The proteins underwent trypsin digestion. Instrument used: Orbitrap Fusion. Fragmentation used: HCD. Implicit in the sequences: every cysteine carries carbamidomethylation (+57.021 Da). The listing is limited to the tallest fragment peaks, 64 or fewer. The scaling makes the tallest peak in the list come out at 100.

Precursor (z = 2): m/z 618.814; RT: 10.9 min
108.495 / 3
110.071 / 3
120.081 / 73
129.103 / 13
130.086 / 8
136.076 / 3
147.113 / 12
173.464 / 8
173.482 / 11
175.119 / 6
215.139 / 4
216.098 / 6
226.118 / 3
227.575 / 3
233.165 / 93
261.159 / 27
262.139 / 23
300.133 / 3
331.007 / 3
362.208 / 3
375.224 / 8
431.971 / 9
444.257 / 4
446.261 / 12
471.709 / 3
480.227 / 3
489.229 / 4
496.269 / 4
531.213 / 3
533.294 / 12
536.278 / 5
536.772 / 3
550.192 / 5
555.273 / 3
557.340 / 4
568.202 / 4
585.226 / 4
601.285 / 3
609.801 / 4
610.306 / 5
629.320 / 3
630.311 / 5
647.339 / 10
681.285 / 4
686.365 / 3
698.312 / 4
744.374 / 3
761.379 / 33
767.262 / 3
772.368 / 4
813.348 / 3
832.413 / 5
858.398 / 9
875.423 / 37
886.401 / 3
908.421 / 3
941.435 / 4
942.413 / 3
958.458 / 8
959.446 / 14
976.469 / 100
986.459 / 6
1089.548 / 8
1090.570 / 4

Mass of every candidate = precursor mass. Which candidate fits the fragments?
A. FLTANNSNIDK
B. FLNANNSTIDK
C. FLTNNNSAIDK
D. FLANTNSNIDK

C, namely FLTNNNSAIDK. Match counts for b and y ions: 8 for A, 6 for B, 12 for C and 6 for D.

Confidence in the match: almost certain, 99%
Ions assigned: 120.081 (immonium F), 129.103 (y1-H2O), 130.086 (y1-NH3), 147.113 (y1), 215.139 (int. LT), 216.098 (int. TN), 233.165 (a2), 261.159 (b2), 262.139 (y2), 362.208 (b3), 375.224 (y3), 446.261 (y4), 480.227 (y9-NH3^2), 533.294 (y5), 536.278 (y10-H2O^2), 536.772 (y10-NH3^2), 610.306 (precursor-NH3^2), 629.320 (y6-H2O), 630.311 (y6-NH3), 647.339 (y6), 761.379 (y7), 858.398 (y8-NH3), 875.423 (y8), 958.458 (b9-NH3), 959.446 (y9-NH3), 976.469 (y9), 1089.548 (y10)